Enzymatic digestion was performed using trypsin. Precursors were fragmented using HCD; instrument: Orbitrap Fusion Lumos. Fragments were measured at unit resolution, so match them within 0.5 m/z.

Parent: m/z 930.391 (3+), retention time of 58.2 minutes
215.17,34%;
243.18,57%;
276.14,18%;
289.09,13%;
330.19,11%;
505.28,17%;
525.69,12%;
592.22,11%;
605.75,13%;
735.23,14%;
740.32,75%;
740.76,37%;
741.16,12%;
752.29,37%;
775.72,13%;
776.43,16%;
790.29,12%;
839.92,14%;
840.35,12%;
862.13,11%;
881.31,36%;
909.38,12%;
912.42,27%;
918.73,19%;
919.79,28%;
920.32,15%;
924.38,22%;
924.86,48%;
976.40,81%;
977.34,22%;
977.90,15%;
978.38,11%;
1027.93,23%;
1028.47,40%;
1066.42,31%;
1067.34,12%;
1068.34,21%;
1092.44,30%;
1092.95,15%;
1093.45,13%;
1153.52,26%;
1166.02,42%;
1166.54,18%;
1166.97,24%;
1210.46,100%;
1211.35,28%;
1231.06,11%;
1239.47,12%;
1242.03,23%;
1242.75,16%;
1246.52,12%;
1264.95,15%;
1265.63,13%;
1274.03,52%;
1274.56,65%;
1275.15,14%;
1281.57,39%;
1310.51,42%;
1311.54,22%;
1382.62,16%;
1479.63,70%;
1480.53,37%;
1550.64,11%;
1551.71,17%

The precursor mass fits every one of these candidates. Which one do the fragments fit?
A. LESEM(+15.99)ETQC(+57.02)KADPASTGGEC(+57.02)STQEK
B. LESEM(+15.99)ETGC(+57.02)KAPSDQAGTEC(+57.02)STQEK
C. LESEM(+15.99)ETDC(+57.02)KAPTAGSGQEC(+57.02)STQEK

C, namely LESEM(+15.99)ETDC(+57.02)KAPTAGSGQEC(+57.02)STQEK.

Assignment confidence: confident, 99%
Labelled peaks:
  276.14 y2
  505.28 y4
  592.22 y5
  752.29 y6
  881.31 y7
  1066.42 y9
  1153.52 y10
  1210.46 y11
  605.75 y11++
  1281.57 y12
  1382.62 y13
  1479.63 y14
  740.32 y14++
  1550.64 y15
  775.72 y15++
  839.92 y16++
  919.79 y17++
  977.90 y18++
  1027.93 y19++
  1092.44 y20++
  1166.02 y21++
  1274.03 y23++
  243.18 b2
  330.19 b3
  735.23 b6
  1239.47 b10
  1310.51 b11
  790.29 b14++
  215.17 a2
  924.38 parent-H2O+++
  1067.34 y9 13C
  1211.35 y11 13C
  1311.54 b11 13C
  1480.53 y14 13C